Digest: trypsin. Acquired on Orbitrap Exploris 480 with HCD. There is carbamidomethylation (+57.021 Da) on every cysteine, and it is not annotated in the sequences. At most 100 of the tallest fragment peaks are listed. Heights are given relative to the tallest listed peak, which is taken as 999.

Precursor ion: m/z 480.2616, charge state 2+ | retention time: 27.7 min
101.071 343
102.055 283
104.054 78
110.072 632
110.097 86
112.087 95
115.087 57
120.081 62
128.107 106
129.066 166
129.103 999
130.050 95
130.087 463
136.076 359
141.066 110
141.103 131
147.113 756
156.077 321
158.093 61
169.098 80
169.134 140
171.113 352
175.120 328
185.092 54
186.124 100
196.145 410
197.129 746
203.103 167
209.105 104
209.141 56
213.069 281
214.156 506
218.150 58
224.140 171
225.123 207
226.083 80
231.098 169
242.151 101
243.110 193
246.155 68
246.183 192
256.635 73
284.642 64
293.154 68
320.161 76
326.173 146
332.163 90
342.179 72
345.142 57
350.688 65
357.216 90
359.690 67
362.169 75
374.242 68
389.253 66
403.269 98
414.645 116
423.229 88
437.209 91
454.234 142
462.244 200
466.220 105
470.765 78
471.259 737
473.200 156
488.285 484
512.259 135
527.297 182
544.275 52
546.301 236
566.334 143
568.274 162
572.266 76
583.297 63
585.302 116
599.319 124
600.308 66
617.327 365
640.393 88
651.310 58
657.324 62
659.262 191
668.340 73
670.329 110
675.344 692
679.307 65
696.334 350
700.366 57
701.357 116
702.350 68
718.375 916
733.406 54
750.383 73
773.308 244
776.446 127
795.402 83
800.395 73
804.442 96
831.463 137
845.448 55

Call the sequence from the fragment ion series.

Precursor m/z 480.2616, charge 2+, neutral mass 958.509 Da.

y ions read from the C-terminal end; the starting point is water plus a proton (19.018):
y1 147.113: +128.095 = K
y2 246.183: +99.070 = V
y3 374.242: +128.059 = Q
y4 488.285: +114.043 = N
y5 617.327: +129.042 = E
y6 718.375: +101.048 = T
y7 831.463: +113.088 = L/I
How far from the last y ion to MH+? 128.05 = Q

The matching peptide is QLTENQVK; 958.508 Da is its calculated mass. Telling L from I takes more than these masses.

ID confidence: confident
Fragment assignments: 129.103 y1-H2O, 718.375 y6, 147.113 y1, 471.259 prec-H2O^2+, 214.156 a2, 488.285 y4, 130.087 y1-NH3, 617.327 y5, 696.334 b6-H2O, 101.071 a1, 102.055 imm. E, 225.123 b2-NH3, 246.183 y2, 224.140 b2-H2O, 568.274 b5-H2O, 473.200 TENQ internal, 326.173 b3-NH3, 454.234 b4-H2O, 831.463 y7, 599.319 y5-H2O, 242.151 b2, 357.216 y3-NH3, 795.402 b7-H2O, 342.179 NQV internal, 374.242 y3, 359.690 y6^2+, 350.688 y6-H2O^2+, 700.366 y6-H2O, 345.142 TEN internal